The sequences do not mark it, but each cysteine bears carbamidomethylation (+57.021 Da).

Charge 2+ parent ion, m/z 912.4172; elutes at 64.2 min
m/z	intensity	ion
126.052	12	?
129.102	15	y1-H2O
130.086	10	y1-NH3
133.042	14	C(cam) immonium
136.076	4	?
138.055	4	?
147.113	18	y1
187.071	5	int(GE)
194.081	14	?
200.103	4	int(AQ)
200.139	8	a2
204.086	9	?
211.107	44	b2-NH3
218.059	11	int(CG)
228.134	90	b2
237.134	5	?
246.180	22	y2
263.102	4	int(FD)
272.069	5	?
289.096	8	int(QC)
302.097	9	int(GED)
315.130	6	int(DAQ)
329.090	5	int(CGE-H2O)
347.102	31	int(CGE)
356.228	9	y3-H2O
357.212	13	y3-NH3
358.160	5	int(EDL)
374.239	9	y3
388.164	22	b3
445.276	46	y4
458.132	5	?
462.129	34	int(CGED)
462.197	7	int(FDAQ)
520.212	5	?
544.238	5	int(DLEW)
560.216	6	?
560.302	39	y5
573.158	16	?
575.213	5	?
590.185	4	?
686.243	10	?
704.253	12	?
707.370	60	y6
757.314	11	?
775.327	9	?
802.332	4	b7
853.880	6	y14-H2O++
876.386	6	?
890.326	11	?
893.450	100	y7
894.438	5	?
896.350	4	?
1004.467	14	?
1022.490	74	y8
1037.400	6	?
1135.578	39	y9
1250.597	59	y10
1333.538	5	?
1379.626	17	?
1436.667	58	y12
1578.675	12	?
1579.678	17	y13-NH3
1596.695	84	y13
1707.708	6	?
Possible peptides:
#1 VQCGEDLEWFDAQVK (very high)
Molecular formula: C80H118N20O27S | Theoretical neutral mass: 1822.8196 Da | Error: +0.1 ppm | Bond coverage: 12 of 14 | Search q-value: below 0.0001 | Protein: UDP-N-acetylglucosamine transferase subunit ALG13 (ALG13, A0A8S9A156) | Taxon: Sordaria macrospora | Neutral mass: 1822.820 Da

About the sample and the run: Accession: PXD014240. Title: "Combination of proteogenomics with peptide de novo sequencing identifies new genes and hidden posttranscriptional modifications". The sample was sourced from Sordaria macrospora. Experimental condition: strain: R19027 (wild type); genotype: wild type; genome: PRJNA391581; material: mycelium; time: 7 days; medium: BMM liquid medium; method: trypsin digestion, pH 8. Protease for the digest: trypsin.